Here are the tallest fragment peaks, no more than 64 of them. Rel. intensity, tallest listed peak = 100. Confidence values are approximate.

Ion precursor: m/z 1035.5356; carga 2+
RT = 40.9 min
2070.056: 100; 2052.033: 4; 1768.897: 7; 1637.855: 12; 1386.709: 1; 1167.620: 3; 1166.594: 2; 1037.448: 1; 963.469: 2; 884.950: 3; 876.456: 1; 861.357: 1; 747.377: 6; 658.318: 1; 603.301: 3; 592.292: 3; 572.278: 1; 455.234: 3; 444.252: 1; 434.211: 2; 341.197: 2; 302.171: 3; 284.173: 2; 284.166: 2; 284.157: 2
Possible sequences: {"STIMPQFVGLTFGVHNGHK": "good, 90%"}
Modifications: none; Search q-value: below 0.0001; From protein: Small ribosomal subunit protein uS19 (rpsS, B8H4D8); Order not shown by the fragments: S1-I3, P5-Q6, F7-V8, G9-V14, H18-K19
Assignments: 284.173: y2, 341.197: y3, 455.234: y4, 592.292: y5, 1166.594: y11, 1637.855: y15, 1768.897: y16, 884.950: y16++, 302.171: b3, 658.318: b6, 284.157: b3-H2O, 2070.056: prec

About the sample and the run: Source species: Caulobacter vibrioides NA1000. Recorded for this sample: strain: NA1000; material: whole cells. The protein sample was treated with trypsin for digestion. Run on timsTOF Pro.